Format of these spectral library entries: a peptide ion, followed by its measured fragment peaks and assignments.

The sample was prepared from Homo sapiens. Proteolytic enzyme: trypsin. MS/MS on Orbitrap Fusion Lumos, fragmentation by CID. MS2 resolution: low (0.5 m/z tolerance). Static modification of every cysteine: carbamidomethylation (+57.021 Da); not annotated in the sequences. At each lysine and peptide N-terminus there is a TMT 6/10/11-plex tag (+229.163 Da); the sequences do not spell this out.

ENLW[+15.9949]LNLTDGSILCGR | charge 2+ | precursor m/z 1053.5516
[
• 762.26; 100% y7
• 1344.52; 59% b9
• 1345.51; 56% b9 iso1
• 1035.66; 44%
• 763.25; 39% y7 iso1
• 1044.96; 26%
• 919.40; 22%
• 1335.21; 22%
• 788.25; 21% b4
• 1188.45; 21% y11-NH3
• 848.35; 19%
• 1020.99; 19%
• 901.34; 18% b5
• 1015.37; 18% b6
• 962.30; 16%
• 1075.39; 15%
• 1205.40; 15% y11
• 1031.57; 14%
• 1021.86; 14%
• 978.33; 14% y9
• 586.22; 13% b3
• 1128.51; 13% b7
• 911.92; 13%
• 1318.50; 11% y12
• 1259.48; 11%
• 1008.54; 11%
• 747.28; 11%
• 1206.40; 10% y11 iso1
• 1016.37; 10% b6 iso1
• 1327.43; 10% b9-NH3
• 902.40; 10% b5 iso1
• 1520.57; 10% y13
• 1032.43; 10%
• 1036.60; 9%
• 789.24; 9% b4 iso1
• 1029.45; 9%
• 1319.46; 9% y12 iso1
• 1091.38; 8% y10
• 1521.59; 8% y13 iso1
• 473.16; 8% b2
• 1025.92; 8%
• 1949.58; 8%
• 1033.08; 7%
• 558.28; 7% a3
• 562.18; 7%
• 1731.73; 7%
• 1041.39; 7%
• 1026.75; 7%
• 1748.60; 7%
• 1336.19; 7%
• 1948.73; 7%
• 968.25; 6%
• 877.25; 6% y8
• 1229.12; 6%
• 979.41; 6% y9 iso1
• 1007.66; 6%
• 1545.58; 6%
• 1129.50; 6% b7 iso1
• 376.15; 5%
• 1027.42; 5%
• 1326.37; 5%
• 1346.49; 5%
• 1951.71; 5%
• 1328.42; 5% b9-NH3 iso1
]
Estimated confidence: 0.90

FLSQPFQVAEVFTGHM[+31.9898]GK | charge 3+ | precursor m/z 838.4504
[
• 822.91; 100%
• 817.57; 74%
• 814.49; 64%
• 818.60; 44%
• 705.31; 29% b4
• 790.26; 28% y5
• 1038.36; 28% y7
• 829.36; 27%
• 811.26; 24%
• 816.67; 24%
• 588.90; 21% b8++
• 891.26; 19% y6
• 624.38; 18% b9++
• 949.22; 14%
• 596.27; 13% y3
• 733.20; 13% y4
• 782.41; 13%
• 821.54; 12%
• 1178.66; 12%
• 805.28; 12%
• 1077.47; 12% b7
• 826.10; 12%
• 1039.31; 11% y7 iso1
• 794.31; 11%
• 688.68; 10% b10++
• 802.95; 10% b12-H2O++
• 1068.85; 10% y17++
• 824.21; 10%
• 820.33; 9%
• 373.13; 9%
• 904.56; 9%
• 1041.40; 8% b16++
• 490.20; 8% b2
• 1376.62; 8% b10
• 1176.44; 8% b8
• 669.16; 8% y10++
• 806.29; 8%
• 1137.38; 8% y8
• 433.23; 8% y2
• 706.26; 8% b4 iso1
• 801.08; 7%
• 812.32; 7%
• 798.07; 7%
• 892.27; 7% y6 iso1
• 826.98; 7%
• 737.12; 6%
• 868.07; 6%
• 862.75; 6%
• 1179.79; 6%
• 672.31; 6%
• 771.48; 6%
• 367.13; 6% y4++
• 539.24; 6%
• 808.09; 6%
• 774.42; 6%
• 738.39; 6% b11++
• 807.24; 6%
• 1040.79; 5%
• 775.98; 5%
• 687.29; 5% b4-H2O
• 376.25; 5% y1
• 1063.22; 5%
• 791.28; 5% y5 iso1
• 1134.06; 5%
]
Estimated confidence: 0.90